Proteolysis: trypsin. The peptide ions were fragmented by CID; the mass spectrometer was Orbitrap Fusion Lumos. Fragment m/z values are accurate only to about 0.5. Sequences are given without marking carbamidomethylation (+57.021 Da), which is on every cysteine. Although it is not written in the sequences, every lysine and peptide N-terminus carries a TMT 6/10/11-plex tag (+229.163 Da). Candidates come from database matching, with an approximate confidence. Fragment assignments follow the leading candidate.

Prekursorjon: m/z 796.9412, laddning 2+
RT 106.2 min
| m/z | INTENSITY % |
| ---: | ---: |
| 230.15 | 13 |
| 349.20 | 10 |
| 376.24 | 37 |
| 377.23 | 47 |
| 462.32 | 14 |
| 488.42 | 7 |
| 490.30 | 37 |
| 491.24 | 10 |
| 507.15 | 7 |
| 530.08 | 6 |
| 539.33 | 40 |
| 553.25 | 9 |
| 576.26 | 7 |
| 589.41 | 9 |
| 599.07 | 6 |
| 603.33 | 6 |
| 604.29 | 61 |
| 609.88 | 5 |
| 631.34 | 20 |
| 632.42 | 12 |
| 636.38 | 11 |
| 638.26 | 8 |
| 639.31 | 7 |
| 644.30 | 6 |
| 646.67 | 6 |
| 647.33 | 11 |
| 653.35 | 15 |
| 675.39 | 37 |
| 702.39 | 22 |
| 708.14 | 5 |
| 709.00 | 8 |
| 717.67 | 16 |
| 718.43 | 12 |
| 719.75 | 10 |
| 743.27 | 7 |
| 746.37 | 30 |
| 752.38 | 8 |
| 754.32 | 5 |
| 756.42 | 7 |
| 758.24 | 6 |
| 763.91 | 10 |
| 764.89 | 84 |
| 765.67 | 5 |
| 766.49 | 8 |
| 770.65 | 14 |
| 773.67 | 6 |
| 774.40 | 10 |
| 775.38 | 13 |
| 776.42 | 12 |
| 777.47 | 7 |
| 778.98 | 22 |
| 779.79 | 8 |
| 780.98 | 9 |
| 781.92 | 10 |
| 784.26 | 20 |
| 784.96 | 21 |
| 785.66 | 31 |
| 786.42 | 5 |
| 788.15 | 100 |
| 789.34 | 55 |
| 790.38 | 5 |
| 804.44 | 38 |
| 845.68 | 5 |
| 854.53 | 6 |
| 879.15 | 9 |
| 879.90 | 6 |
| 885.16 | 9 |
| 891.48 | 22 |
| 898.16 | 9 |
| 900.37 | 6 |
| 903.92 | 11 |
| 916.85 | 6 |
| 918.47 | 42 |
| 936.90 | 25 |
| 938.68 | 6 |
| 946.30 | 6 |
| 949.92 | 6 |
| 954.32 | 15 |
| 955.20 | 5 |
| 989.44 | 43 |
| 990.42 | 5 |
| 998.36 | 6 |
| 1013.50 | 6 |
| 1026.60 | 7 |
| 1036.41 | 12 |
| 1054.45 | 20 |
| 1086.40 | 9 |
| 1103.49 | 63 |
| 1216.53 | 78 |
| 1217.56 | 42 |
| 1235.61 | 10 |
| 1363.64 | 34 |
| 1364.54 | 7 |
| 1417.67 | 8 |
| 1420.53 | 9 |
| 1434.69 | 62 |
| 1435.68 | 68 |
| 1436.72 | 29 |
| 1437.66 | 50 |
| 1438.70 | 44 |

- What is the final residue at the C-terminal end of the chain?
  Lysine (K).

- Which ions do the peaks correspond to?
  a1 at 349.20, y1 at 376.24, b1 at 377.23, a2 at 462.32, b2 at 490.30, b2 iso1 at 491.24, y2 at 539.33, a3 at 576.26, b3 at 604.29, a4 at 647.33, b4 at 675.39, y3 at 702.39, prec-18^2 at 788.15, b5 at 804.44, b6 at 891.48, y5-18 at 900.37, y5 at 918.47, y6 at 989.44, y6 iso1 at 990.42, a7 at 1026.60, b7-18 at 1036.41, b7 at 1054.45, y7 at 1103.49, y8 at 1216.53

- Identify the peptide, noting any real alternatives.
  FLNAESYYK [firm, 99%]

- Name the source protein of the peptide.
  Tetratricopeptide repeat protein 14 (TTC14, Q96N46), residues 398 to 406.

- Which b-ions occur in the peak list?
  b1, b2, b3, b4, b5, b6 and b7.